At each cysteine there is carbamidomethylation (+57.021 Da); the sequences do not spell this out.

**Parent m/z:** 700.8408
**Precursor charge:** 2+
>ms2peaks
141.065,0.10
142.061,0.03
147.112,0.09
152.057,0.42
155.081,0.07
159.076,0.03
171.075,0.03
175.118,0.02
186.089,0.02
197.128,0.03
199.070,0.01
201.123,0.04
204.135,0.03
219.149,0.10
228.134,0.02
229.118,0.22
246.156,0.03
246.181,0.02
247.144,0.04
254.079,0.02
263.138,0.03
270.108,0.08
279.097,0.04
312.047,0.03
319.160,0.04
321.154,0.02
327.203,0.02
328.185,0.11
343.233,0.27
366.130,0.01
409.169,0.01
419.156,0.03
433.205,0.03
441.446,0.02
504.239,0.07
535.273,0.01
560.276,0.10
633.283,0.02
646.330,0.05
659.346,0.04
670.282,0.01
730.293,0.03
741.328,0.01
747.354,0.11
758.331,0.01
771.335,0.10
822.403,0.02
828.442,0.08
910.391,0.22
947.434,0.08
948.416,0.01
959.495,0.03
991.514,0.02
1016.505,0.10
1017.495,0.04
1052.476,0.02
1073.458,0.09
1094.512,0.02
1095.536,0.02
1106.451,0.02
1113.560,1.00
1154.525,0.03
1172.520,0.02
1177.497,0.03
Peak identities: y1 +K 147.112 | y2 +V 246.181 | y3 +P 343.233 | y7 828.442 | y9 +GM 1016.505 | y10 +P 1113.560 | b2 +AS 159.076 | b2-H2O 141.065 | b3-H2O 270.108 | internal PG 155.081 | internal PV 197.128 | internal NI 228.134
Call: ASEPGMEENIPVK (prob. 0.99)
PTMs: none
Matched intensity: 42%
Backbone bonds with an ion: 7 of 12
Protein match: THO complex subunit 2 (thoc-2, Q18033)
Organism: Caenorhabditis elegans
Order taken from the database: A1-S2, G5-M6, E7-I10

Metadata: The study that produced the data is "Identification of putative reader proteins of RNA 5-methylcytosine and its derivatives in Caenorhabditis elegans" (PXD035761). Sample from Caenorhabditis elegans. Sample details: material: whole worm lysate, RNA bait pulldown; time: gravid adult; medium: NGM plates with E. coli HB101. Peptides were produced with trypsin as the protease. Spectra from Q Exactive. Where isotope peaks gave a fragment's charge, it was converted to its singly charged m/z.